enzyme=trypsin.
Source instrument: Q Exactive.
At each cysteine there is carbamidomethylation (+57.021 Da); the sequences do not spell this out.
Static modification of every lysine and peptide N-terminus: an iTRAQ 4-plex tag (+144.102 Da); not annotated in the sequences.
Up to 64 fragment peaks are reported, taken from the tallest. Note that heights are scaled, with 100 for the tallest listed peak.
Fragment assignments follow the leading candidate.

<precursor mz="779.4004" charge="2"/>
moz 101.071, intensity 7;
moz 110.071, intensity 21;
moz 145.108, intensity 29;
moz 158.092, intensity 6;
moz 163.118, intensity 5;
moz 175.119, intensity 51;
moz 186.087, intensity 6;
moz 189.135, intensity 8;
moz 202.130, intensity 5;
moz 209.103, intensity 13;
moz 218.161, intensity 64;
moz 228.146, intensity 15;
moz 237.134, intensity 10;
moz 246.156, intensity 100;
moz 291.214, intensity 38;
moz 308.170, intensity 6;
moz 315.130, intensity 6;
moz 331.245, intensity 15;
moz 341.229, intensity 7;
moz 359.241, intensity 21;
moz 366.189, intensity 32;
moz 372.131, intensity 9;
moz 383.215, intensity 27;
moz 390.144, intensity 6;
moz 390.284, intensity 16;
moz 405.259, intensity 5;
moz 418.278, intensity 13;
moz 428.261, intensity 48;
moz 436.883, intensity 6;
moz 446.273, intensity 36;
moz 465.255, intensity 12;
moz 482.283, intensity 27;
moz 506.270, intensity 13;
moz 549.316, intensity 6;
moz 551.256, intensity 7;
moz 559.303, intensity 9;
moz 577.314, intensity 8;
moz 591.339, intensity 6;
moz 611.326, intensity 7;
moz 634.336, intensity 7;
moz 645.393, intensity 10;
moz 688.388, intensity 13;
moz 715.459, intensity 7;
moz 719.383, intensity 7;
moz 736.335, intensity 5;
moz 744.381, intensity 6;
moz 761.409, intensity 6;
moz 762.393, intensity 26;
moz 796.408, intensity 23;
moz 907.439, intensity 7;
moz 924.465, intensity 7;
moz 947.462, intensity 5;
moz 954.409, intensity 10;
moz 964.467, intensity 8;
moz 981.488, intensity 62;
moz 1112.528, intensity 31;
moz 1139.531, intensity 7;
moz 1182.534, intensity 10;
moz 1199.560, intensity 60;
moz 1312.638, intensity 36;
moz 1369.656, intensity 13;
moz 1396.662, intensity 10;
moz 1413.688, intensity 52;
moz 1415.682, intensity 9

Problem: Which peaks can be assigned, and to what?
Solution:
  101.071 Imm-Q
  110.071 Imm-H
  145.108 intact tag
  158.092 y1-NH3
  175.119 y1
  186.087 internal GQ
  209.103 internal HA
  218.161 a1
  228.146 y2-H2O
  237.134 internal VH
  246.156 b1
  308.170 internal VHA
  315.130 internal GQE
  331.245 a2
  341.229 b2-H2O
  359.241 b2
  366.189 y3-NH3
  383.215 y3
  418.278 a3
  428.261 b3-H2O
  446.273 b3
  465.255 y4-NH3
  482.283 y4
  549.316 a4
  559.303 b4-H2O
  577.314 b4
  611.326 y5
  634.336 b5
  744.381 b6-H2O
  762.393 b6
  796.408 y7
  907.439 y8-NH3
  924.465 y8
  964.467 y9-NH3
  981.488 y9
  1112.528 y10
  1182.534 y11-NH3
  1199.560 y11
  1312.638 b11

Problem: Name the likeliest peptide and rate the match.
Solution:
#1 TISMGQGQEVHAR (confidence 99%)

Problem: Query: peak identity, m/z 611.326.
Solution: That's y5 at m/z 611.326, in other words the last 5 residues (EVHAR), charge 1+.

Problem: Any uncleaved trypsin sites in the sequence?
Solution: No, none.

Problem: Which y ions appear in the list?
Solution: y1, y3, y4, y5, y7, y8, y9, y10 and y11.